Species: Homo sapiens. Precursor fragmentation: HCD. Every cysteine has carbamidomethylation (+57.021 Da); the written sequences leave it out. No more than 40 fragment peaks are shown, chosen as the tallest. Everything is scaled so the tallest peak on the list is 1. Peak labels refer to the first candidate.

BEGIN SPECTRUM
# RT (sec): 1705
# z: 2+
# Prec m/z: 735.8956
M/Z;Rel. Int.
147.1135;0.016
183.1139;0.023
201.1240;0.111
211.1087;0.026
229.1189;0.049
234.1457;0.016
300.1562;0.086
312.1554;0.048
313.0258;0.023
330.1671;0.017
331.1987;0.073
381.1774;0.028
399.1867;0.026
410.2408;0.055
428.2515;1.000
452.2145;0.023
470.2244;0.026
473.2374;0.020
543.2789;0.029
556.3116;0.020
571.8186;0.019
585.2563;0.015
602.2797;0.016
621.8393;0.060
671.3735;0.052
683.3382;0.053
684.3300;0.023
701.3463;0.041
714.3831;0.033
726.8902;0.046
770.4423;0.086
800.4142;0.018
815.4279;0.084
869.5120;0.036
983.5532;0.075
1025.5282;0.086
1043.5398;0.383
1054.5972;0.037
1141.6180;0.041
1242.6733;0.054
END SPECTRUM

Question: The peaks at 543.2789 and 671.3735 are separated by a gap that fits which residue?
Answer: Difference 128.0946, in line with lysine (K) (residue mass 128.0950).

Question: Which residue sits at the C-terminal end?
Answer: K, that is, lysine.

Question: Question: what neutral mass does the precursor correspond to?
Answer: 1469.777 Da [(m/z − 1.00728) × 2].

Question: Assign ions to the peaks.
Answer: 147.1135 (y1), 201.1240 (a2), 211.1087 (b2-H2O), 229.1189 (b2), 234.1457 (y2), 312.1554 (b3-H2O), 330.1671 (b3), 331.1987 (y3), 399.1867 (b4-H2O), 410.2408 (y4-H2O), 428.2515 (y4), 470.2244 (b5-H2O), 543.2789 (y5), 585.2563 (b6-NH3), 602.2797 (b6), 621.8393 (y12(2+)), 671.3735 (y6), 683.3382 (b7-H2O), 701.3463 (b7), 726.8902 (prec-H2O(2+)), 770.4423 (y7), 800.4142 (b8), 869.5120 (y8), 983.5532 (y9), 1025.5282 (b10-H2O), 1043.5398 (b10), 1054.5972 (y10), 1141.6180 (y11), 1242.6733 (y12)

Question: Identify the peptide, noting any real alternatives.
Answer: EVTSANVVKDPPSK - secure

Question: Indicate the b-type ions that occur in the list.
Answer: b2, b3, b6, b7, b8 and b10.

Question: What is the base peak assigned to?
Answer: The peak at m/z 428.2515 is y4: the last 4 residues (PPSK), charge 1+.

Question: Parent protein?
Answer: Sorting nexin-21 (SNX21, Q969T3), residues 134 to 147.